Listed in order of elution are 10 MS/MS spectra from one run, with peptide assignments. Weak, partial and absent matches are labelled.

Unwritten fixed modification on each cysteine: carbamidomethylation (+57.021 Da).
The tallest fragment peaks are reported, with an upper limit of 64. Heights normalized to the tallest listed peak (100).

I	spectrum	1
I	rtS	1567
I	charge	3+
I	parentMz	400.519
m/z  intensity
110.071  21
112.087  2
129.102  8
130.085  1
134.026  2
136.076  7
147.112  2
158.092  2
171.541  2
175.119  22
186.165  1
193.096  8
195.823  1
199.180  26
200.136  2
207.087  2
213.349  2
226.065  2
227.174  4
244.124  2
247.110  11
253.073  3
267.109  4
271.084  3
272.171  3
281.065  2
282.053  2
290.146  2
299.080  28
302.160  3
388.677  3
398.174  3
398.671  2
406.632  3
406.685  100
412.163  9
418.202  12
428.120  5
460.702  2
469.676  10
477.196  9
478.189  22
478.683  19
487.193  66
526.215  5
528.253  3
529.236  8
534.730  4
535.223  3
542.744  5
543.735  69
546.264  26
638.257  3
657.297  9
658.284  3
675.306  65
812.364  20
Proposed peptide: ILCHEQQDR via the M+1 peak
Probability correct: 0.90
Could also be: none in contention
Monoisotopic mass: 1197.5561 Da
Intensity explained: 54%
Order not fixed by the main ion series: none
Peak annotations: 110.071 -> immonium H, 112.087 -> immonium R-NH3, 158.092 -> y1-NH3+, 175.119 -> y1+, 199.180 -> a2+, 227.174 -> b2+, 267.109 -> internal HE, 290.146 -> y2+, 398.174 -> y6-NH3++, 406.685 -> y6++, 418.202 -> y3+, 478.189 -> y7-NH3++, 528.253 -> y4-H2O+, 529.236 -> y4-NH3+, 534.730 -> y8-NH3++, 546.264 -> y4+, 657.297 -> y5-H2O+, 658.284 -> y5-NH3+, 675.306 -> y5+, 812.364 -> y6+

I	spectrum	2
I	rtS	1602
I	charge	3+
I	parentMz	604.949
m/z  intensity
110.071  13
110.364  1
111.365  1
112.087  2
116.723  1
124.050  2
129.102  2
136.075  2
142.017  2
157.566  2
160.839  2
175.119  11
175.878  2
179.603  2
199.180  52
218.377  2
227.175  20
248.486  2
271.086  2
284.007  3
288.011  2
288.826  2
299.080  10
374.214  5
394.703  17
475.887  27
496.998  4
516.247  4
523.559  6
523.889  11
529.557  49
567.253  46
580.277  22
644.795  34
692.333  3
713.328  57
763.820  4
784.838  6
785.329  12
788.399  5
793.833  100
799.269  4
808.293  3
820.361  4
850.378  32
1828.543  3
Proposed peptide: ILCHEQ[Deamidated]QDREEAQR
Probability correct: 0.45
Could also be: ILCHEQQDREEAQR via the M+1 peak - 0.45; something unlisted - 0.10
Peak annotations, assuming the first: 110.071 -> immonium H, 112.087 -> immonium R-NH3, 175.119 -> y1+, 199.180 -> a2+, 227.175 -> b2+, 374.214 -> y3+, 394.703 -> y6++, 516.247 -> y8++, 529.557 -> y12+++, 567.253 -> y13+++, 788.399 -> y6+, 793.833 -> y12++, 850.378 -> y13++

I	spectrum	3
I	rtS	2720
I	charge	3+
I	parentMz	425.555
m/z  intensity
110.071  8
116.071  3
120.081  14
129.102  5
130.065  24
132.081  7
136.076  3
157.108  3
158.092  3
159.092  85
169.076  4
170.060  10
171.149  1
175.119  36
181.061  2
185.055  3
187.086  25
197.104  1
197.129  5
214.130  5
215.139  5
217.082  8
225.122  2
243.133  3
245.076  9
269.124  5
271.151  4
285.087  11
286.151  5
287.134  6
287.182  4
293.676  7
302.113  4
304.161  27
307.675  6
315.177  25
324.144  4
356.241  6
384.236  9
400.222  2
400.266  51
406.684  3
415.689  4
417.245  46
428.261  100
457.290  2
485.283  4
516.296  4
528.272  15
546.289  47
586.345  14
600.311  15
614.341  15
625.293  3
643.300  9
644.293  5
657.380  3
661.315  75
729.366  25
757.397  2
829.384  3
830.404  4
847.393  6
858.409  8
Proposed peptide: RGTLWN[Deamidated]EIER
Probability correct: 0.99
Could also be: none in contention
Monoisotopic mass: 1273.6415 Da
Intensity explained: 78%
Order not fixed by the main ion series: R1-G2
Peak annotations: 157.108 -> y1-H2O+, 158.092 -> b3++, 159.092 -> immonium W, 175.119 -> y1+, 197.104 -> b2-NH3+, 197.129 -> internal TL-H2O, 214.130 -> b2+, 215.139 -> internal TL, 217.082 -> internal N[Deamidated]E-CO, 225.122 -> internal EI-H2O, 243.133 -> internal EI, 245.076 -> internal N[Deamidated]E, 286.151 -> y2-H2O+, 287.134 -> y2-NH3+, 287.182 -> a3+, 302.113 -> internal WN[Deamidated], 304.161 -> y2+, 307.675 -> b5++, 315.177 -> b3+, 400.222 -> y3-NH3+, 400.266 -> a4+, 415.689 -> y6-NH3++, 417.245 -> y3+, 428.261 -> b4+, 528.272 -> y4-H2O+, 546.289 -> y4+, 586.345 -> a5+, 614.341 -> b5+, 643.300 -> y5-H2O+, 644.293 -> y5-NH3+, 661.315 -> y5+, 729.366 -> b6+, 829.384 -> y6-H2O+, 847.393 -> y6+, 858.409 -> b7+

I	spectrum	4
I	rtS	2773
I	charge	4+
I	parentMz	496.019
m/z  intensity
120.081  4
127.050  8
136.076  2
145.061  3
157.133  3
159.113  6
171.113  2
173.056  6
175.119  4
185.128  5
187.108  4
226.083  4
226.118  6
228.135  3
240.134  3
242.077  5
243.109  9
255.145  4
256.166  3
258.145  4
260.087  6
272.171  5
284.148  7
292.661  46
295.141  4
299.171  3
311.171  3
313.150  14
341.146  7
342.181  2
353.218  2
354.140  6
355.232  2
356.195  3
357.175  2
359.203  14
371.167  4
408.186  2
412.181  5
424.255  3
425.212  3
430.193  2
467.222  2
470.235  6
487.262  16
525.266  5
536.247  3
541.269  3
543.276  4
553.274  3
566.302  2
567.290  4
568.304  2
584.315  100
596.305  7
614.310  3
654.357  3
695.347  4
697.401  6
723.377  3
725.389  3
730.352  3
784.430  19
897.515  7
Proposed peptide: GDSVALAVQNQLSIPQSPR via the M+1 peak
Probability correct: 0.90
Could also be: none in contention
Monoisotopic mass: 1979.0436 Da
Intensity explained: 84%
Order not fixed by the main ion series: G1-D2, V4-A5, V8-Q11
Peak annotations: 145.061 -> a2+, 157.133 -> internal AL-CO, 159.113 -> internal SV-CO, 171.113 -> internal VA, 173.056 -> b2+, 175.119 -> y1+, 185.128 -> internal AL, 187.108 -> internal SV, 226.118 -> internal PQ, 228.135 -> internal VQ, 240.134 -> internal SVA-H2O, 242.077 -> b3-H2O+, 243.109 -> internal QN, 255.145 -> y2-NH3+, 256.166 -> internal ALA, 258.145 -> internal SVA, 260.087 -> b3+, 272.171 -> y2+, 284.148 -> y5-NH3++, 292.661 -> y5++, 295.141 -> internal PQS-H2O, 299.171 -> internal AVQ, 313.150 -> internal PQS, 341.146 -> b4-H2O+, 342.181 -> y3-NH3+, 355.232 -> internal VALA, 356.195 -> internal NQL, 359.203 -> y3+, 371.167 -> internal QNQ, 412.181 -> b5-H2O+, 430.193 -> b5+, 470.235 -> y4-NH3+, 487.262 -> y4+, 525.266 -> b6-H2O+, 543.276 -> b6+, 566.302 -> y5-H2O+, 567.290 -> y5-NH3+, 584.315 -> y5+, 596.305 -> b7-H2O+, 614.310 -> b7+, 697.401 -> y6+, 784.430 -> y7+, 897.515 -> y8+

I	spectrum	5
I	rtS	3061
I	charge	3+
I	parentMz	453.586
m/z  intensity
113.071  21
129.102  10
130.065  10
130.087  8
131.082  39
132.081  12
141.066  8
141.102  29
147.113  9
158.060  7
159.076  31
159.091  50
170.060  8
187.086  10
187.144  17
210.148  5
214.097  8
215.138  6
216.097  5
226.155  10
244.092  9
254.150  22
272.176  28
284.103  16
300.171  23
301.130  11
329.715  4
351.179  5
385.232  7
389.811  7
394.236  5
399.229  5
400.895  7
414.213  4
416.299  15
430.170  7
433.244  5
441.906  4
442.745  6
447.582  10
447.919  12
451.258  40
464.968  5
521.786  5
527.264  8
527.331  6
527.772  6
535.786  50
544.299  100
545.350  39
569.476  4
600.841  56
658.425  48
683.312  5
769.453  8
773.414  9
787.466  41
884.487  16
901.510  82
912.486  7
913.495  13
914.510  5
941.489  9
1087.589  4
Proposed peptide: GTLWNEIERLK
Probability correct: 0.99
Could also be: none in contention
Monoisotopic mass: 1357.7354 Da
Intensity explained: 75%
Order not fixed by the main ion series: G1-T2, I7-E8, R9-L10
Peak annotations: 129.102 -> y1-H2O+, 130.087 -> y1-NH3+, 131.082 -> a2+, 141.066 -> b2-H2O+, 147.113 -> y1+, 159.076 -> b2+, 159.091 -> immonium W, 187.144 -> internal TL-CO, 215.138 -> internal TL, 216.097 -> internal NE-CO, 244.092 -> internal NE, 254.150 -> b3-H2O+, 272.176 -> internal LW-CO, 300.171 -> internal LW, 301.130 -> internal WN, 329.715 -> y5++, 385.232 -> y6-H2O++, 394.236 -> y6++, 400.895 -> y9+++, 414.213 -> internal LWN, 416.299 -> y3+, 430.170 -> internal WNE, 442.745 -> y7-NH3++, 447.582 -> parent-H2O+++, 447.919 -> parent-H2O+++ isotope, 451.258 -> y7++, 527.331 -> y4-H2O+, 535.786 -> y8-NH3++, 544.299 -> y8++, 600.841 -> y9++, 658.425 -> y5+, 683.312 -> b6-H2O+, 769.453 -> y6-H2O+, 787.466 -> y6+, 884.487 -> y7-NH3+, 901.510 -> y7+, 1087.589 -> y8+

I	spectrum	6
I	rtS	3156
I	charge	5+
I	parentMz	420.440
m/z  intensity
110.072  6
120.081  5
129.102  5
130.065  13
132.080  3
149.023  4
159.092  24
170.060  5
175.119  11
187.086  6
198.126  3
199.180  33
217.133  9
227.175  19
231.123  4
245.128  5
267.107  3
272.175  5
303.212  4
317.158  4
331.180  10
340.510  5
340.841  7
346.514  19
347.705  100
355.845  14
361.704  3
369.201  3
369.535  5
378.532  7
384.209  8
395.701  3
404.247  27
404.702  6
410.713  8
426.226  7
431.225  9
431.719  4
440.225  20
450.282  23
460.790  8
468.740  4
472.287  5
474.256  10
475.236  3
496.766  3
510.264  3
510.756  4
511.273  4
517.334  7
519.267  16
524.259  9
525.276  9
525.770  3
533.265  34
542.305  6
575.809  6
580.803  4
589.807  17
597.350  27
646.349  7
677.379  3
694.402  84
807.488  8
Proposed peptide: ERGAKHEAWLLLPFFKR
Probability correct: 0.99
Could also be: none in contention
Monoisotopic mass: 2097.1636 Da
Intensity explained: 72%
Order not fixed by the main ion series: E1-K5, H6-A8
Peak annotations: 110.072 -> immonium H, 120.081 -> immonium F, 159.092 -> immonium W, 175.119 -> y1+, 199.180 -> internal LL-CO, 217.133 -> y3-NH3++, 227.175 -> internal LL, 245.128 -> internal PF, 267.107 -> internal HE, 303.212 -> y2+, 331.180 -> b6-H2O++, 347.705 -> y5++, 355.845 -> b9+++, 395.701 -> b7-H2O++, 404.247 -> y6++, 440.225 -> b8++, 450.282 -> y3+, 460.790 -> y7++, 517.334 -> y8++, 524.259 -> b9-H2O++, 525.276 -> b5-NH3+, 533.265 -> b9++, 542.305 -> b5+, 580.803 -> b10-H2O++, 589.807 -> b10++, 597.350 -> y4+, 646.349 -> b11++, 677.379 -> y5-NH3+, 694.402 -> y5+, 807.488 -> y6+

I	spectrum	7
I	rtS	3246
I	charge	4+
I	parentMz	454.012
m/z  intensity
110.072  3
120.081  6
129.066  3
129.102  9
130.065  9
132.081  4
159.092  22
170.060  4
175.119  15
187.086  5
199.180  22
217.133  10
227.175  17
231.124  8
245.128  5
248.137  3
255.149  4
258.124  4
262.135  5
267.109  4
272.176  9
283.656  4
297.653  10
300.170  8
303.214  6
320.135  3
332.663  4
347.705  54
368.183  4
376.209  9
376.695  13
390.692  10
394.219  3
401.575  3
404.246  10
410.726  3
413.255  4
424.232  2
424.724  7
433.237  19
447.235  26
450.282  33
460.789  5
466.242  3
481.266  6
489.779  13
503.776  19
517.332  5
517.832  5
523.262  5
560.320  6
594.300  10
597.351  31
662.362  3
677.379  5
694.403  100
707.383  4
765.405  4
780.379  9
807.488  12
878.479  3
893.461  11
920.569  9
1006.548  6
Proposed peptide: GAKHEAWLLLPFFKR
Probability correct: 0.99
Could also be: none in contention
Monoisotopic mass: 1812.0199 Da
Intensity explained: 80%
Order not fixed by the main ion series: G1-A2, K3-H4
Peak annotations: 110.072 -> immonium H, 120.081 -> b3-H2O++, 129.066 -> b2+, 159.092 -> immonium W, 175.119 -> y1+, 199.180 -> internal LL-CO, 217.133 -> y3-NH3++, 227.175 -> internal LL, 245.128 -> internal PF, 258.124 -> internal AW, 262.135 -> b5++, 267.109 -> internal HE, 272.176 -> internal WL-CO, 297.653 -> b6++, 300.170 -> internal WL, 303.214 -> y2+, 347.705 -> y5++, 376.209 -> b4-H2O+, 390.692 -> b7++, 394.219 -> b4+, 404.246 -> y6++, 413.255 -> internal WLL, 447.235 -> b8++, 450.282 -> y3+, 460.789 -> y7++, 466.242 -> internal AKHE, 503.776 -> b9++, 517.332 -> y8++, 517.832 -> y8++ isotope, 523.262 -> b5+, 560.320 -> b10++, 594.300 -> b6+, 597.351 -> y4+, 677.379 -> y5-NH3+, 694.403 -> y5+, 780.379 -> b7+, 807.488 -> y6+, 893.461 -> b8+, 920.569 -> y7+, 1006.548 -> b9+

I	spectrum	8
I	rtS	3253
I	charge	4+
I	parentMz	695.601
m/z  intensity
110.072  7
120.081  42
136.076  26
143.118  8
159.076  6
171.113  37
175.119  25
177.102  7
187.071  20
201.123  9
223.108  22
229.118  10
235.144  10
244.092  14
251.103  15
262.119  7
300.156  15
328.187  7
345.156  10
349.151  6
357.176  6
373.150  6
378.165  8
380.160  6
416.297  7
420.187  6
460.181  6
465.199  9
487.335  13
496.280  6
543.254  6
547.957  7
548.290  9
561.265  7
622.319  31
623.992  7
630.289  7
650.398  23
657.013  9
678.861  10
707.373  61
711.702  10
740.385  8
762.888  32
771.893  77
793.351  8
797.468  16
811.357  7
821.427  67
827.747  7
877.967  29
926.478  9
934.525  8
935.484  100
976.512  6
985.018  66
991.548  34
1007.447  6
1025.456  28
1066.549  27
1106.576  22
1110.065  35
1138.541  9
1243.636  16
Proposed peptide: LGEGGFSYVDLVEGLHDGHFYALKR
Probability correct: 0.99
Could also be: none in contention
Monoisotopic mass: 2778.3766 Da
Intensity explained: 94%
Order not fixed by the main ion series: L1-G2, G5-F6, L23-K24
Peak annotations: 110.072 -> immonium H, 120.081 -> immonium F, 136.076 -> immonium Y, 143.118 -> a2+, 159.076 -> internal GE-CO, 171.113 -> b2+, 175.119 -> y1+, 187.071 -> internal GE, 201.123 -> internal DL-CO, 223.108 -> internal SY-CO, 229.118 -> internal DL, 244.092 -> internal GEG, 251.103 -> internal SY, 262.119 -> internal GGF, 300.156 -> b3+, 328.187 -> internal VDL, 349.151 -> internal GGFS, 357.176 -> b4+, 378.165 -> internal YVD, 416.297 -> y3+, 465.199 -> internal SYVD, 487.335 -> y4+, 496.280 -> y8++, 543.254 -> b6-H2O+, 547.957 -> y14+++, 548.290 -> y14+++ isotope, 561.265 -> b6+, 622.319 -> y10++, 623.992 -> y16+++, 630.289 -> b7-H2O+, 650.398 -> y5+, 657.013 -> y17+++, 678.861 -> y11++, 707.373 -> y12++, 740.385 -> y19+++, 762.888 -> y13-H2O++, 771.893 -> y13++, 793.351 -> b8-H2O+, 797.468 -> y6+, 811.357 -> b8+, 821.427 -> y14++, 877.967 -> y15++, 926.478 -> y16-H2O++, 934.525 -> y7+, 935.484 -> y16++, 976.512 -> y17-NH3++, 985.018 -> y17++, 991.548 -> y8+, 1007.447 -> b10-H2O+, 1025.456 -> b10+, 1066.549 -> y18++, 1106.576 -> y9+, 1110.065 -> y19++, 1138.541 -> b11+, 1243.636 -> y10+

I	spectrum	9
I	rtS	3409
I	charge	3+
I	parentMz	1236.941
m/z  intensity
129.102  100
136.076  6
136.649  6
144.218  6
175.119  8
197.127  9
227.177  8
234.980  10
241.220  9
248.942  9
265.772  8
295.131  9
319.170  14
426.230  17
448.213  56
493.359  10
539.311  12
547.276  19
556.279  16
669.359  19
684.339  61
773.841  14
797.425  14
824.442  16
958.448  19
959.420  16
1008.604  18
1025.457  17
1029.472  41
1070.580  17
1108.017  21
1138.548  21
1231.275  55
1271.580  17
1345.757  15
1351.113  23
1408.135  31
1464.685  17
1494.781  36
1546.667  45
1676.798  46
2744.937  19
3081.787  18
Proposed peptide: DLKPTNILLGDEGQPVLMDLGSMN[Deamidated]QACIHVEGSR
Probability correct: 0.60
Could also be: DLKPTNILLGDEGQPVLMDLGSMNQ[Deamidated]ACIHVEGSR - 0.30
Same sequence; the site is what is uncertain.
Peak annotations, assuming the first: 175.119 -> y1+, 197.127 -> internal PV, 227.177 -> internal IL, 319.170 -> y3+, 426.230 -> internal PTNI, 448.213 -> y4+, 547.276 -> y5+, 556.279 -> internal PVLMD, 669.359 -> b6+, 684.339 -> y6+, 773.841 -> y14++, 797.425 -> y7+, 1008.604 -> b9+, 1108.017 -> y20++, 1138.548 -> y10-H2O+, 1231.275 -> parent-NH3+++, 1271.580 -> y11+, 1351.113 -> y25++, 1494.781 -> b14+, 1546.667 -> y14+, 1676.798 -> y31++

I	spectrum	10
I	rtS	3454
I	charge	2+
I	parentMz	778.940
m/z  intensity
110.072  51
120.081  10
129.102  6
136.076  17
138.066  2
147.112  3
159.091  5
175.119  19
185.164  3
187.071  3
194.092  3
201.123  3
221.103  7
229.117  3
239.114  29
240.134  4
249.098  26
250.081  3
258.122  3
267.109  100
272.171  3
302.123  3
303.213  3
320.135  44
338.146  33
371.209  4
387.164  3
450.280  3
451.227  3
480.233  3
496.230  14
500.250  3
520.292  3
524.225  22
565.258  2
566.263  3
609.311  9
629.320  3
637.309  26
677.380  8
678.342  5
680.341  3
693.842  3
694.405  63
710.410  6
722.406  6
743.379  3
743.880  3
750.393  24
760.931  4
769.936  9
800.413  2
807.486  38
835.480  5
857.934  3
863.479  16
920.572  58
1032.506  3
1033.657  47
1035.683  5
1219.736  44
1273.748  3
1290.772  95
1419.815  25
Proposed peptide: HEAWLLLPFFKR
Probability correct: 0.99
Could also be: none in contention
Monoisotopic mass: 1555.8664 Da
Intensity explained: 88%
Order not fixed by the main ion series: P8-F9
Peak annotations: 110.072 -> immonium H, 120.081 -> immonium F, 159.091 -> immonium W, 175.119 -> y1+, 239.114 -> a2+, 249.098 -> b2-H2O+, 258.122 -> internal AW, 267.109 -> b2+, 303.213 -> y2+, 320.135 -> b3-H2O+, 338.146 -> b3+, 371.209 -> internal AWL, 387.164 -> internal EAW, 450.280 -> y3+, 496.230 -> a4+, 500.250 -> internal EAWL, 520.292 -> internal PFFK, 524.225 -> b4+, 609.311 -> a5+, 637.309 -> b5+, 677.380 -> y5-NH3+, 694.405 -> y5+, 710.410 -> y11++, 750.393 -> b6+, 769.936 -> parent-H2O++, 807.486 -> y6+, 835.480 -> a7+, 863.479 -> b7+, 920.572 -> y7+, 1033.657 -> y8+, 1219.736 -> y9+, 1273.748 -> y10-NH3+, 1290.772 -> y10+, 1419.815 -> y11+

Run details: Material from Homo sapiens was analysed. The digestion used trypsin. Method used for fragmentation: HCD.